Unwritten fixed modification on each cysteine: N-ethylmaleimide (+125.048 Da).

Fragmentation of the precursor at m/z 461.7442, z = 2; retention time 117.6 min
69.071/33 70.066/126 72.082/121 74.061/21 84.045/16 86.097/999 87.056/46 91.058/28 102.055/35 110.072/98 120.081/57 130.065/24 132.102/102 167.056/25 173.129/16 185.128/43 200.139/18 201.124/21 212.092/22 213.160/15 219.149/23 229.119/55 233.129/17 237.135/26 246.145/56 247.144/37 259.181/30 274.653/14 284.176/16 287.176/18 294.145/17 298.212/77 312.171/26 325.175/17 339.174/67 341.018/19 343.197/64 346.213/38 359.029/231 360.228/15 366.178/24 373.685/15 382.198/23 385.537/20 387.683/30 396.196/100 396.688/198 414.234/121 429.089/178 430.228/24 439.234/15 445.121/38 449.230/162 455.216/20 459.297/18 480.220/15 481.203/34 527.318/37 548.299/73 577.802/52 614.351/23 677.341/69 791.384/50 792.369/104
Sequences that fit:
1. [+26.0157]-VWHVENI (highly likely)
Modifications: an acetaldehyde adduct on the N-terminus | Calculated monoisotopic mass: 921.4709 Da | Mass error: +3.2 ppm | Explained intensity: 53% | Bonds covered: 5 of 6 | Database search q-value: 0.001 | Neutral mass: 921.474 Da | Order taken from the database: V1-W2
Peaks accounted for: 72.082: immonium V | 84.045: immonium E-H2O | 86.097: immonium L/I | 87.056: immonium N | 102.055: immonium E | 110.072: immonium H | 132.102: y1 | 229.119: y2-NH3 | 237.135: int(HV) | 246.145: y2 | 274.653: b4^2 | 284.176: a2 | 312.171: b2 | 339.174: b5^2 | 366.178: int(HVE) | 387.683: b6-NH3^2 | 396.196: b6^2 | 449.230: b3 | 480.220: int(HVEN) | 548.299: b4 | 677.341: b5 | 791.384: b6

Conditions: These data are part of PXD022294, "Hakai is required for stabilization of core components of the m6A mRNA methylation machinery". The sample was prepared from Drosophila melanogaster. The sample: strain: S2R+; material: cells; silac mix: Hakai knockdown (heavy) vs lacZ control knockdown (light), forward. Proteolytic enzyme: trypsin. Spectra were recorded on Q Exactive Plus using HCD fragmentation.